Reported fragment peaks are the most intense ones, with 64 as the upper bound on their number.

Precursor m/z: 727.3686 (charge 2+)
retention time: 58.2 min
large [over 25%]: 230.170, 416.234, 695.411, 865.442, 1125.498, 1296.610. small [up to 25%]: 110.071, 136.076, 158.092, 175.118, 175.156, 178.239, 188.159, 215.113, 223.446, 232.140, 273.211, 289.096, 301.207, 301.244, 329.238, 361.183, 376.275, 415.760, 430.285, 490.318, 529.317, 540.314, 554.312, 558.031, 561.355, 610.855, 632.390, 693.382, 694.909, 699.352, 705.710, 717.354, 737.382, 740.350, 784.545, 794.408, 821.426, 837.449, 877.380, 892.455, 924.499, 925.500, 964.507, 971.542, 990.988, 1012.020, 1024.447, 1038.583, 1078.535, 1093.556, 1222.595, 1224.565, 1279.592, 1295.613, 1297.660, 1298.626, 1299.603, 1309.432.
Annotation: [(175.118, "y1+ +R"), (232.140, "y2+ +G"), (361.183, "y3+ +E"), (717.354, "y7+"), (877.380, "y8+ +C(cam)"), (1024.447, "y9+ +F"), (1125.498, "y10+ +T"), (329.238, "b1+ +(tmt)-V"), (430.285, "b2+ +T"), (737.382, "b4+ +FC(cam)"), (794.408, "b5+ +G"), (865.442, "b6+ +A"), (964.507, "b7+ +V"), (1093.556, "b8+ +E"), (1222.595, "b9+ +E"), (158.092, "y1-NH3+"), (215.113, "y2-NH3+"), (301.244, "a1+"), (837.449, "a6+"), (289.096, "internal C(cam)GA"), (230.170, "cleaved tag")]
Best match: (tmt)-VTFC(cam)GAVEEGR
P(correct): 0.99
Modifications: a TMT 6/10/11-plex tag on the N-terminus and carbamidomethylation on C4; Elemental formula: C59[13C]4H101N16[15N]O20S; Calculated monoisotopic mass: 1452.7234 Da; Mass error: -0.5 ppm; Bond coverage: 10 of 10; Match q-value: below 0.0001; Protein match: Aldehyde dehydrogenase domain-containing protein (ALDH16A1, A0ABI7Z6V8)

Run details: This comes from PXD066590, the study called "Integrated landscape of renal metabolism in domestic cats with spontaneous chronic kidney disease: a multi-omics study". Source species: Felis catus. Sample conditions: material: kidney cortex. Digestion of the proteins employed trypsin. Spectra from Orbitrap Fusion Lumos.